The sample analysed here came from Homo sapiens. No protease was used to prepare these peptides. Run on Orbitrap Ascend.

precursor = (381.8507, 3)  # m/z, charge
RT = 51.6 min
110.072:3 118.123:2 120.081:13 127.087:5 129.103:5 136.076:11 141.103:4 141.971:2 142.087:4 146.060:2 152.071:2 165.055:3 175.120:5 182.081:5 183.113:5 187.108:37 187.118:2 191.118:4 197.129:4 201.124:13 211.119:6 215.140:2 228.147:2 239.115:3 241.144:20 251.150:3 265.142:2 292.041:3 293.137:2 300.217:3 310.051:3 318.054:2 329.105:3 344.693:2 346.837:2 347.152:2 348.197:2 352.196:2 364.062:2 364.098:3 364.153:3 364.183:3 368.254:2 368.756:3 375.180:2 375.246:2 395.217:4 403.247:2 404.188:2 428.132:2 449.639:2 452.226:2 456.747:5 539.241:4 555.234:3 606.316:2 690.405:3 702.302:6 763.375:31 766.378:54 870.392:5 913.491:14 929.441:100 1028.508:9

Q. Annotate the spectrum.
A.
mz,ion
182.081,y(1)
452.226,y(3)
555.234,y(4)
702.302,y(5)
929.441,y(7)
1028.508,y(8)
187.108,a(2)
228.147,AR internal
120.081,immonium F
136.076,immonium Y

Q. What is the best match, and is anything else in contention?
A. DVARFCNRY - confident, 99%

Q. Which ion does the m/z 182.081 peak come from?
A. The signal at m/z 182.081 corresponds to y(1), namely the last residue (Y), charge 1+.

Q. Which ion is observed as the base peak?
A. m/z 929.441 represents y(7), namely the last 7 residues (ARFCNRY), charge 1+.

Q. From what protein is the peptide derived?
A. U5 small nuclear ribonucleoprotein 200 kDa helicase (SNRNP200, O75643), residues 2006 to 2014.